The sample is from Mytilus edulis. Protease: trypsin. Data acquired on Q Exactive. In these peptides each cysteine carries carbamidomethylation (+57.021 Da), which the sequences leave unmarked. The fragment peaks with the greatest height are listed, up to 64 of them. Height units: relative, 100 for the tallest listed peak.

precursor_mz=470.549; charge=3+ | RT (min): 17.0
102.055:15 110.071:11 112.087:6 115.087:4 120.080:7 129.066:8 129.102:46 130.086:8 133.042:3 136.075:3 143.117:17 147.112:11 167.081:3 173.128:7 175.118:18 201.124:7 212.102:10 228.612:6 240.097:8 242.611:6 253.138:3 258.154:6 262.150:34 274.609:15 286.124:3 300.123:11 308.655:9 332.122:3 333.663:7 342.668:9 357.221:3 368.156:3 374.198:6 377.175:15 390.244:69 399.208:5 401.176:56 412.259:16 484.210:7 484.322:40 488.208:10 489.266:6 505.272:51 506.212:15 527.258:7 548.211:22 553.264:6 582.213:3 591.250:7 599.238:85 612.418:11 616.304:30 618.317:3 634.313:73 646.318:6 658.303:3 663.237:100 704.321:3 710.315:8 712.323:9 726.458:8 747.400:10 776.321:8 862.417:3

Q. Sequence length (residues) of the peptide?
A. Its length is 11 residues.

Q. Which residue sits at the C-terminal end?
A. Lysine (K).

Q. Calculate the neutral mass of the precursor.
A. Neutral mass = 3 × (m/z − 1.00728) = 1408.625 Da.

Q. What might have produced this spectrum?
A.
#1 REDM[Oxidation]DLEDSRK: very strong

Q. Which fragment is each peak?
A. 102.055 is immonium E | 112.087 is immonium R-NH3 | 129.102 is y(1)-H2O | 130.086 is y(1)-NH3 | 147.112 is y(1) | 253.138 is y(4)²⁺ | 258.154 is a(2) | 274.609 is b(4)²⁺ | 308.655 is y(5)-H2O²⁺ | 332.122 is b(5)²⁺ | 374.198 is y(6)²⁺ | 390.244 is y(3) | 401.176 is b(3) | 484.210 is b(4)-CH4SO | 488.208 is int EDSR | 505.272 is y(4) | 548.211 is b(4) | 599.238 is b(5)-CH4SO | 616.304 is y(5)-H2O | 634.313 is y(5) | 663.237 is b(5) | 712.323 is b(6)-CH4SO | 747.400 is y(6) | 776.321 is b(6) | 862.417 is y(7)

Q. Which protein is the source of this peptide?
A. Calcium-transporting ATPase (MEDL_15217, A0A8S3R0W7), residues 481 to 491.